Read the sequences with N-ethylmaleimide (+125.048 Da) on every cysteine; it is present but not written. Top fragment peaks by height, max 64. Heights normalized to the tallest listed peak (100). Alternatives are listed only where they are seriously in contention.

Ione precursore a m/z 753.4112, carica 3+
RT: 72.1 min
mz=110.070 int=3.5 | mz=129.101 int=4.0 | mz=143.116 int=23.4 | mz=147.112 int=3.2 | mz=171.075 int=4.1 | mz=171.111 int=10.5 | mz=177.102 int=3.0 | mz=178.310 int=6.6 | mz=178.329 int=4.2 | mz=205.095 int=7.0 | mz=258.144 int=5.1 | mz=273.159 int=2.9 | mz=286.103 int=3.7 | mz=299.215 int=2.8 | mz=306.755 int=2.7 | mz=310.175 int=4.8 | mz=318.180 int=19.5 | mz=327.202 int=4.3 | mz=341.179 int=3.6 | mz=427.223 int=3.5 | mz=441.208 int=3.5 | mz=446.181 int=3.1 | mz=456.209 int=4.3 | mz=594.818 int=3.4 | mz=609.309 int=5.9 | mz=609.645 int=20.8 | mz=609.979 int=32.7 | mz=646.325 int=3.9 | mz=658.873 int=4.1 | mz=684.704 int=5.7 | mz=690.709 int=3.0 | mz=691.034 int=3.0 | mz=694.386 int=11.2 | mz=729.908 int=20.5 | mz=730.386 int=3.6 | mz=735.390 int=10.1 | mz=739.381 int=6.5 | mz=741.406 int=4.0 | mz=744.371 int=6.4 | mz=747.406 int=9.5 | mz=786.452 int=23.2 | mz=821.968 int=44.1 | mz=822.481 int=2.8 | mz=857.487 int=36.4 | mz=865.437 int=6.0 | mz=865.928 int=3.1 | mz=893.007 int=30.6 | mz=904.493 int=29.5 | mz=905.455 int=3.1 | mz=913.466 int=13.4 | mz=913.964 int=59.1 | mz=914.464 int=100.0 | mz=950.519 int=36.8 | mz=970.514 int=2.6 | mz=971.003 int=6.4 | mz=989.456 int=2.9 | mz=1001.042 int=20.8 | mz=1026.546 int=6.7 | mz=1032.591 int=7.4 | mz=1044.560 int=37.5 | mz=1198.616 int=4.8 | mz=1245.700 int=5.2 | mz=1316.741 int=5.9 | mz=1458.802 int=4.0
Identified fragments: 821.97 [y16++] | 1044.56 [y21++] | 950.52 [y19++] | 857.49 [y17++] | 893.01 [y18++] | 904.49 [y8+] | 143.12 [a2+] | 786.45 [y15++] | 1001.04 [y20++] | 729.91 [y14++] | 694.39 [y13++] | 171.11 [b2+] | 747.41 [precursor-H2O+++] | 1032.59 [y9+] | 1316.74 [y12+] | 1245.70 [y11+] | 258.14 [b3+] | 310.18 [y2+] | 327.20 [AAAI internal] | 456.21 [b5-H2O+] | 658.87 [y12++] | 1458.80 [y14+] | 129.10 [y1-H2O+] | 341.18 [b4-H2O+] | 147.11 [y1+]
ID: GLSTDAAAIAAANVKPPAVVMYK
Estimated confidence: 99%
Mods: none; Chemical formula: C101H168N26O30S; Theoretical neutral mass: 2257.2140 Da; Error: -1.0 ppm; Backbone bonds with an ion: 15 of 22; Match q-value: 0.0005; Measured neutral mass: 2257.212 Da; Termini: one end was not made by the enzyme

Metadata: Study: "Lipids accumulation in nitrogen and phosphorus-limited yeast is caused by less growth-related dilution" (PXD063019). Species listed for the study: Yarrowia lipolytica and Rhodotorula toruloides. Sample conditions: strain: IFO0880; material: cells; method: label-free data-dependent acquisition, Orbitrap Fusion Lumos. Proteolytic enzyme: trypsin. Ions fragmented via HCD.